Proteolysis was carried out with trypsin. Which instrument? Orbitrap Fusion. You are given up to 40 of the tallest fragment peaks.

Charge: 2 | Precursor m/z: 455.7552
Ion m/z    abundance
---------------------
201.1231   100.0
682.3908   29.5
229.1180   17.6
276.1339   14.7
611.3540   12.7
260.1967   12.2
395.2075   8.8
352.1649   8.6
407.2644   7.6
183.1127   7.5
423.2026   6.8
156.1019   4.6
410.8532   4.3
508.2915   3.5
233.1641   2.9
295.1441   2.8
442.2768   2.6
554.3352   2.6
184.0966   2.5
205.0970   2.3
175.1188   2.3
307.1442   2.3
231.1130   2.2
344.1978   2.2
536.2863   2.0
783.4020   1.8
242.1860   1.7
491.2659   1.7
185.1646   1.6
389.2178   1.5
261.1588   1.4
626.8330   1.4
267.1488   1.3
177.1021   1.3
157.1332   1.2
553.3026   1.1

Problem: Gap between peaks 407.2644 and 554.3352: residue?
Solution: The residue matching the gap of 147.0708 is phenylalanine (F), residue mass 147.0684.

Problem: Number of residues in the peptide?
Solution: 8 residues long.

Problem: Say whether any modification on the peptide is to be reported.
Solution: No, nothing to report.

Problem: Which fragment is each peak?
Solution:
ion	m/z
y2	260.1967
y3	407.2644
y4	554.3352
y5	611.3540
y6	682.3908
b2	229.1180
y2-H2O	242.1860
a2	201.1231
int. GF-CO	177.1021
int. GF	205.0970
int. FL-CO	233.1641
int. FL	261.1588
int. FF-CO	267.1488
int. AGF	276.1339
int. FF	295.1441
int. GFF	352.1649
int. LAGF	389.2178
int. AGFF	423.2026

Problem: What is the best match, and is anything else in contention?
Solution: {"DLAGFFLK": 0.99}

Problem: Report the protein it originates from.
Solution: Riboflavin biosynthesis protein RibD (ribD, Q5LSL3, Ruegeria pomeroyi), residues 136 to 143.